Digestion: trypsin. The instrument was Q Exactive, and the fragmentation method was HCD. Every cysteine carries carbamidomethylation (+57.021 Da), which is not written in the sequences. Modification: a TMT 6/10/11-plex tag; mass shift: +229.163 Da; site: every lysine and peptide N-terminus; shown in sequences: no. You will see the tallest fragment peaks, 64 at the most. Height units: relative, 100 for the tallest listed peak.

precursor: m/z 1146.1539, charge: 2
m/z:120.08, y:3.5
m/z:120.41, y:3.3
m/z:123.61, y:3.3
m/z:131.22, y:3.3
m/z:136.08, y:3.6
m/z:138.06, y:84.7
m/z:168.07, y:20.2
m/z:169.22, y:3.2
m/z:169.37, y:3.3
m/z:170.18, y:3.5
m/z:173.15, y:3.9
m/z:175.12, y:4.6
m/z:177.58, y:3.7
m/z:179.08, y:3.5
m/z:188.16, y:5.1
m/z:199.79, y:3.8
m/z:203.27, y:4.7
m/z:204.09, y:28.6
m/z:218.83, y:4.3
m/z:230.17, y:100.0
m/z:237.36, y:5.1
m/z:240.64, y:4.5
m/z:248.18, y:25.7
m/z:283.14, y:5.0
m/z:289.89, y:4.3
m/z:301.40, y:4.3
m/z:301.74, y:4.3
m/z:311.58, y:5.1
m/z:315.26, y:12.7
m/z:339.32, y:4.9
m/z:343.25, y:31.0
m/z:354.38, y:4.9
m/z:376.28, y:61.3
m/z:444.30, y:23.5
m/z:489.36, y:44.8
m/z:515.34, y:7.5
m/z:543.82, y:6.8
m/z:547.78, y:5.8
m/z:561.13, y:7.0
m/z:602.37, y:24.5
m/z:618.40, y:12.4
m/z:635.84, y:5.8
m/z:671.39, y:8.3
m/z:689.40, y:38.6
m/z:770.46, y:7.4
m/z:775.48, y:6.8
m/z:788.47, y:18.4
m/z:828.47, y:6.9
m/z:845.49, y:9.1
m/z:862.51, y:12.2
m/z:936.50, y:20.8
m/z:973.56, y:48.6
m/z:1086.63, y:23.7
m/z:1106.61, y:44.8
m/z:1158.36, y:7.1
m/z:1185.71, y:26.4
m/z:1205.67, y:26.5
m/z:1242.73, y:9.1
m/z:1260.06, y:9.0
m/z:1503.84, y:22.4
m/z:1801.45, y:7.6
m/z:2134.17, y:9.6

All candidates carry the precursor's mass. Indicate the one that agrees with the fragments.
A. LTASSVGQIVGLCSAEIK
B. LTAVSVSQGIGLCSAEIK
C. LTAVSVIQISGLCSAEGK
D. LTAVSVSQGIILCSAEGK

A: LTASSVGQIVGLCSAEIK. Matching b and y ions: 18 for A, 10 for B, 4 for C and 6 for D.

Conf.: confident
Ion assignments: 230.17 whole tag, 315.26 a1, 343.25 b1, 376.28 y1, 444.30 b2, 489.36 y2, 515.34 b3, 602.37 b4, 618.40 y3, 671.39 b5-18, 689.40 b5, 770.46 b6-18, 788.47 b6, 845.49 b7, 936.50 y6, 973.56 b8, 1086.63 b9, 1106.61 y8, 1185.71 b10, 1205.67 y9, 1242.73 b11, 1503.84 y12